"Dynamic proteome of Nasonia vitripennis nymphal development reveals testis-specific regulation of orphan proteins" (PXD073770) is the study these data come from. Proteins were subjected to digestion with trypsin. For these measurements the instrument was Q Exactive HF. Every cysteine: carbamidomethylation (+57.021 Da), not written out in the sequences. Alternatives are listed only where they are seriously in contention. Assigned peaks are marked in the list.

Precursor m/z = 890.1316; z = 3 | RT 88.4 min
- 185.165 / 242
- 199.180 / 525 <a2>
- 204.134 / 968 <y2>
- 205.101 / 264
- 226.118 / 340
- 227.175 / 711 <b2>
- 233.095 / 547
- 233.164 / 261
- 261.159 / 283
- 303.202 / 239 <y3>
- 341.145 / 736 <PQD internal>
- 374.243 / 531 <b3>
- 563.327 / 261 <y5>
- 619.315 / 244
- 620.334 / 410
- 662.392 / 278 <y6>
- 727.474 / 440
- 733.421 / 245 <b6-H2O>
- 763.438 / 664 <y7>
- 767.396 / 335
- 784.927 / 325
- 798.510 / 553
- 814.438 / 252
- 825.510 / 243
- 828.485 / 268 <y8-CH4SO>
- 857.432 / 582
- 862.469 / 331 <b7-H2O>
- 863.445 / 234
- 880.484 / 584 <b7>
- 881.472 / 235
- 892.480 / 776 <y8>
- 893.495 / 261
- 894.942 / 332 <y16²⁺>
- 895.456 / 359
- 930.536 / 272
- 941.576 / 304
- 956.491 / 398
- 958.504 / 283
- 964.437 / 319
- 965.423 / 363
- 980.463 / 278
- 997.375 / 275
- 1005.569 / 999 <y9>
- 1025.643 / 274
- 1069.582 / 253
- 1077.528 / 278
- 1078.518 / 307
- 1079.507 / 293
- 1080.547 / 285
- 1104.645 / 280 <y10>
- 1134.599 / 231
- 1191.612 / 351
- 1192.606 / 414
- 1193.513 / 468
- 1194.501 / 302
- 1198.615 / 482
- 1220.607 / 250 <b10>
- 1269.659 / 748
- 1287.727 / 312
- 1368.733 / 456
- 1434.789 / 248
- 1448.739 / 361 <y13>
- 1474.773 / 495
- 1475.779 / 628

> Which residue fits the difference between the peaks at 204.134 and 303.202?
Delta = 99.068; match: valine (V) (residue mass 99.068).

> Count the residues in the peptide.
The peptide has 23 residues.

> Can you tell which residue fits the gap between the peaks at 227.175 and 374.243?
The spacing of 147.068 matches phenylalanine (F), whose residue mass is 147.068.

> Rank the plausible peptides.
IIFLTYEPQDPSCVLETVM(ox)LVGK - highly likely, 90%

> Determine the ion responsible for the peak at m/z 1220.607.
At m/z 1220.607: b10, corresponding to the first 10 residues (IIFLTYEPQD), charge 1+.

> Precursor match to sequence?
Theoretical m/z = 890.1253, thus error = +7.1 ppm.

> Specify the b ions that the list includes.
b2, b3, b7 and b10.

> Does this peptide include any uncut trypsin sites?
Count: 0.